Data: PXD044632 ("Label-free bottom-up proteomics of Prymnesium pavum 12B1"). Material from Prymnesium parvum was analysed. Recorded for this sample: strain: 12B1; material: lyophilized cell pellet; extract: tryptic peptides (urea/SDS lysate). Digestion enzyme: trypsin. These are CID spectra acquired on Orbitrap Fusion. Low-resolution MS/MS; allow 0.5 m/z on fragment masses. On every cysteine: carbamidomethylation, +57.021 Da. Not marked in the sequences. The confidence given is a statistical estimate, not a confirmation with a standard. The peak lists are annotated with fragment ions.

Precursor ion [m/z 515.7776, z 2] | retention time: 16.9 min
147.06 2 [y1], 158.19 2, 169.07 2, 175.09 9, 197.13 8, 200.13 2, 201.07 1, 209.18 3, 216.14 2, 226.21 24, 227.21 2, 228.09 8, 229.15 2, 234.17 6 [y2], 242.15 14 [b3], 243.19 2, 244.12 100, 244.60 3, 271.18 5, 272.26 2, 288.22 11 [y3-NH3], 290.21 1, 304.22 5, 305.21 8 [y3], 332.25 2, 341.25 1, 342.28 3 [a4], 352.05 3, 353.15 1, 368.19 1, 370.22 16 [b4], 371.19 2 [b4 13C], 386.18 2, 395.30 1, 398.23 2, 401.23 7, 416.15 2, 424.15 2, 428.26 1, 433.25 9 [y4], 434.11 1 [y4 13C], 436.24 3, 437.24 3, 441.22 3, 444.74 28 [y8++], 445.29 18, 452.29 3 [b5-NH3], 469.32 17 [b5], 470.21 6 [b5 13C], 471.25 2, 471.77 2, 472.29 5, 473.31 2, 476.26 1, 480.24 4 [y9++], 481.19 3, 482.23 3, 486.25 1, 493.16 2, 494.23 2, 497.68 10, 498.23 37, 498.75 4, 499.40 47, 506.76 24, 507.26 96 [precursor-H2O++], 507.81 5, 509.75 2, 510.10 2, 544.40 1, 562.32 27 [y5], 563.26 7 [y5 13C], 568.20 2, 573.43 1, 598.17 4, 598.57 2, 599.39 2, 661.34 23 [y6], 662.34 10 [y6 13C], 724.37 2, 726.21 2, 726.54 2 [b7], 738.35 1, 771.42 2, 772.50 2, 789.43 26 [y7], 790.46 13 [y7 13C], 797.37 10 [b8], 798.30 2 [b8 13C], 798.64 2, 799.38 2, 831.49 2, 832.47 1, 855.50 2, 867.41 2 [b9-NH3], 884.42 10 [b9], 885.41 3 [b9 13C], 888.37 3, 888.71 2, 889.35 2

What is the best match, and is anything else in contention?
1. AAVQVEQASK (99%)

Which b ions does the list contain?
b3, b4, b5, b7, b8 and b9.

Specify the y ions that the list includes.
y1, y2, y3, y4, y5, y6, y7, y8 and y9.